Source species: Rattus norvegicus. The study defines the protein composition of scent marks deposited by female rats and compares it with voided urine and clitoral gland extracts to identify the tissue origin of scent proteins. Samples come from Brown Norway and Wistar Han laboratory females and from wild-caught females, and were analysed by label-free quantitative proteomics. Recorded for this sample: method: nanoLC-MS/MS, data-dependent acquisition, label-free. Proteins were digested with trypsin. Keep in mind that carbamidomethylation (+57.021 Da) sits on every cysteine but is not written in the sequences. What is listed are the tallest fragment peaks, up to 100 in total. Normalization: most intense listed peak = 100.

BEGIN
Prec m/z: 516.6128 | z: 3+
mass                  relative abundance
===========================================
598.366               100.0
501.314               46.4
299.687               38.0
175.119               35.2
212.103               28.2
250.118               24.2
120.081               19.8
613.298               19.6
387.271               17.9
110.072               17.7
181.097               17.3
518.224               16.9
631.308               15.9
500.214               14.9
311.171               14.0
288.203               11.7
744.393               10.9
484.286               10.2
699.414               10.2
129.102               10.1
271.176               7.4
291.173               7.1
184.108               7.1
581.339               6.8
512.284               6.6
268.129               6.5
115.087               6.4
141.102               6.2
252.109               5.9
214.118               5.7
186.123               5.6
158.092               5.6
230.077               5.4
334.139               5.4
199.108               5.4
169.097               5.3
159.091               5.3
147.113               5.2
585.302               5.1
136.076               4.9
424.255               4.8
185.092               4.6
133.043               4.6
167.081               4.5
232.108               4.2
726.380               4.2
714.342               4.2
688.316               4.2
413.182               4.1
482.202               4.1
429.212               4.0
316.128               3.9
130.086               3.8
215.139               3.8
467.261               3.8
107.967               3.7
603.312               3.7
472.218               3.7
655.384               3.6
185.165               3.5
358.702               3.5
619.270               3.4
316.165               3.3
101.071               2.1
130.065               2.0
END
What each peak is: 175.12 [y1 +R], 288.20 [y2 +L], 387.27 [y3 +V], 501.31 [y4 +N], 598.37 [y5 +P], 299.69 [y5(2+)], 699.41 [y6 +T], 158.09 [y1-NH3], 271.18 [y2-NH3], 484.29 [y4-NH3], 581.34 [y5-NH3], 291.17 [y5-NH3(2+)], 214.12 [a3], 167.08 [int SP-H2O], 181.10 [int TP-H2O], 184.11 [int PN-CO], 185.09 [int SP], 199.11 [int TP], 212.10 [int PN], 215.14 [int IT], 311.17 [int PNV], 424.26 [int PNVL], 136.08 [imm. Y]
Peptide call: GSPMYSIITPNVLR
Est. probability: 0.90
Close rivals: -
Modifications: none; Elemental formula: C69H114N18O20S; Calculated mass: 1546.8177 Da; Protein: Complement C3 (C3, P01026); Cleavage: one end was not made by the enzyme; Order not shown by the fragments: G1-I8